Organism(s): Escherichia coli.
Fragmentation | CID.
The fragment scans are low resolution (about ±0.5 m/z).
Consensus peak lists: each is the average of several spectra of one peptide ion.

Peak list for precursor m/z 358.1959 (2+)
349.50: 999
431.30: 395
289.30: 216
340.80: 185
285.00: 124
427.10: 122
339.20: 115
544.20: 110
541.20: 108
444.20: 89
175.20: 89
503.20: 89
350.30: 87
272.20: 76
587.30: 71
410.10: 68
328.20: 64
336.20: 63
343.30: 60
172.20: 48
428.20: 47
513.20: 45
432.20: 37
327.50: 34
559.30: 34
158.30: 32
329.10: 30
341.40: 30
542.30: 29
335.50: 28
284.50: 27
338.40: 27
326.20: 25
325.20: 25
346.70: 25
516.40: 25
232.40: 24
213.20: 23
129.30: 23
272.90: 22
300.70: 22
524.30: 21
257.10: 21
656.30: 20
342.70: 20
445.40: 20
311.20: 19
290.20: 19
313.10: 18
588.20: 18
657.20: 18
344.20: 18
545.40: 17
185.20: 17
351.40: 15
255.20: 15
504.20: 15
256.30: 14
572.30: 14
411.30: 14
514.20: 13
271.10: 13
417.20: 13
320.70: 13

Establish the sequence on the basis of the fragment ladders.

Precursor m/z 358.1959, charge 2+, neutral mass 714.377 Da.

y series | from C-terminus | start H2O + H+ (19.018):
y1 175.20: +156.18 = R
y? 289.30: +114.10 = perhaps N, or G + G
y? 431.30: +142.00 = perhaps A + A
y? 544.20: +112.90 = L/I
Going from the last y ion to the whole peptide (MH+): 171.18 = a gap that fits G + N (order open)

With a proton (1.007) as the starting point, the b ladder from the N-terminus reads:
b2 172.20: +171.19 = a gap that fits G + N (order open)
b3 285.00: +112.80 = L/I
b5 427.10: +142.10 = perhaps A + A
b? 541.20: +114.10 = perhaps N, or G + G
MH+ - H2O - last b ion: 156.17 = R

That gives <171.19>L<142.10><114.10>R; these steps do not settle the rest. Mass does not tell L from I, so L stands for either.

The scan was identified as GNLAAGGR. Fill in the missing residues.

Gap 171.19 -> GN (171.064)
Gap 142.10 -> AA (142.074)
Gap 114.10 -> GG (114.043)
Its calculated mass is 714.377 Da, and the precursor gives 714.377.

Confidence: highly likely
Annotation:
* 175.20 = y1
* 289.30 = y3
* 431.30 = y5
* 544.20 = y6
* 172.20 = b2
* 285.00 = b3
* 427.10 = b5
* 541.20 = b7
* 272.20 = y3-NH3
* 339.20 = b4-NH3
* 410.10 = b5-NH3
* 524.30 = b7-NH3
* 257.10 = a3
* 349.50 = prec-H2O²⁺
* 411.30 = b5-NH3 M+1
* 428.20 = b5 M+1
* 432.20 = y5 M+1
* 542.30 = b7 M+1